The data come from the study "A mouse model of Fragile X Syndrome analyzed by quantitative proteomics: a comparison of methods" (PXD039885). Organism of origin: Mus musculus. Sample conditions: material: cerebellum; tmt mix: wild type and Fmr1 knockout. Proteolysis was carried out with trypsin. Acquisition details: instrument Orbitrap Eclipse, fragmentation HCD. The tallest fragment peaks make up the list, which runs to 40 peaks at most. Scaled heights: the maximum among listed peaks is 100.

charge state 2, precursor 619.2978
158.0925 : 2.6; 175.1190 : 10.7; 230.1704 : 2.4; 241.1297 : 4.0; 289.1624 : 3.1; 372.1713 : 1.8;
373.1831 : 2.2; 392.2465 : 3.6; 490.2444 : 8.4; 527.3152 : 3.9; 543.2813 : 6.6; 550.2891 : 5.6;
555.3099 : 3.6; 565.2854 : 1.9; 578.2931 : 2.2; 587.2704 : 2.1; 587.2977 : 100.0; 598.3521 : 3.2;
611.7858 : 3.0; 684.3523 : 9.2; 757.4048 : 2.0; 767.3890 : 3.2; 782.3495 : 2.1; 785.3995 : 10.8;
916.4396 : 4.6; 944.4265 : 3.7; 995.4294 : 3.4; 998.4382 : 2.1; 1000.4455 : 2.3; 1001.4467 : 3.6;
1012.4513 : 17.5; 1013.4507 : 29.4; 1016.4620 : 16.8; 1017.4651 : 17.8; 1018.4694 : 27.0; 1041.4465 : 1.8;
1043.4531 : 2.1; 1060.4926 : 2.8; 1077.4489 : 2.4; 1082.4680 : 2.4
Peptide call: (tmtpro)-SYETMM(ox)R (fairly high); alternatively (tmtpro)-SYETM(ox)MR (very low)
The fragments leave the site open.
Mods: a TMTpro tag on the N-terminus and oxidation on M6
Molecular formula: C45[13C]7H85N11[15N]2O17S2
Theoretical neutral mass: 1236.5803 Da
Bond coverage: 6 of 6
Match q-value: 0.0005
Source protein: Receptor expression-enhancing protein 2 (Reep2, Q8VCD6)
Residues: 114-120
Species: Mus musculus
Interpreted peaks (top candidate):
y1-17: 158.09
y1: 175.12
b1: 392.25
y4-64: 490.24
a2: 527.32
b2: 555.31
precursor-64^2: 587.30
b3: 684.35
a4: 757.40
b4-18: 767.39
y6-64: 782.35
b4: 785.40
b5: 916.44